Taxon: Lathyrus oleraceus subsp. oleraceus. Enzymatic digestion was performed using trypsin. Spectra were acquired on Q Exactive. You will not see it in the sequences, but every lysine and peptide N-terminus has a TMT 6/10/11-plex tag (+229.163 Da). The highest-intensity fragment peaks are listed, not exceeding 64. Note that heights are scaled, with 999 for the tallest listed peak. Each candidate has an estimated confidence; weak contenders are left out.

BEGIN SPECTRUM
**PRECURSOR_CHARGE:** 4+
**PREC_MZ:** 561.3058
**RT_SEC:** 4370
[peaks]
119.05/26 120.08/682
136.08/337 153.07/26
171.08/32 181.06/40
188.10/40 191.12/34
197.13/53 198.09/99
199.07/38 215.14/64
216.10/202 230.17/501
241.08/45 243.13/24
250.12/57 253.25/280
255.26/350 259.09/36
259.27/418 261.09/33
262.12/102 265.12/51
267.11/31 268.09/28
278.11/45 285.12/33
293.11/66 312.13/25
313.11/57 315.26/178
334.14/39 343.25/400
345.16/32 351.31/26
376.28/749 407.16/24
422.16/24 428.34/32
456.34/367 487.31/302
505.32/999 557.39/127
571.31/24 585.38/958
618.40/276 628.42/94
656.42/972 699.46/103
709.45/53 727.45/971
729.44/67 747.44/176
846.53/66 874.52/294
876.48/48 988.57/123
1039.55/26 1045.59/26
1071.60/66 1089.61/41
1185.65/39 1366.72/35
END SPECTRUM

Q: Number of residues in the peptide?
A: Number of residues: 15.

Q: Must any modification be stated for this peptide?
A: No reportable modification.

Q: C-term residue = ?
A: Lysine, symbol K.

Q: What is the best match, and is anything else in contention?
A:
  ILEAAFNTNYEEIEK, 0.99

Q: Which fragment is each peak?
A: 376.28 = y1 +K, 505.32 = y2 +E, 618.40 = y3 +I, 747.44 = y4 +E, 876.48 = y5 +E, 1039.55 = y6 +Y, 343.25 = b1 +I, 456.34 = b2 +L, 585.38 = b3 +E, 656.42 = b4 +A, 727.45 = b5 +A, 874.52 = b6 +F, 988.57 = b7 +N, 1089.61 = b8 +T, 1366.72 = b10 +NY, 487.31 = y2-H2O, 729.44 = y4-H2O, 709.45 = b5-H2O, 1071.60 = b8-H2O, 1185.65 = b9-H2O, 315.26 = a1, 428.34 = a2, 557.39 = a3, 628.42 = a4, 699.46 = a5, 846.53 = a6, 188.10 = NT-CO internal, 198.09 = NT-H2O internal, 215.14 = LE-CO internal, 216.10 = NT internal, 241.08 = EE-H2O internal, 243.13 = LE internal, 250.12 = NY-CO internal, 259.09 = EE internal, 262.12 = FN internal, 265.12 = YE-CO internal, 278.11 = NY internal, 293.11 = YE internal, 407.16 = NYE internal, 422.16 = YEE internal, 120.08 = F immonium, 136.08 = Y immonium, 230.17 = tag ion

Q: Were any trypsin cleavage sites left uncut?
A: Missed sites: 0.

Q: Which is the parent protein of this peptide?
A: Provicilin (P02854, Pisum sativum), residues 168 to 182; it is shared, with other genes numbering 8.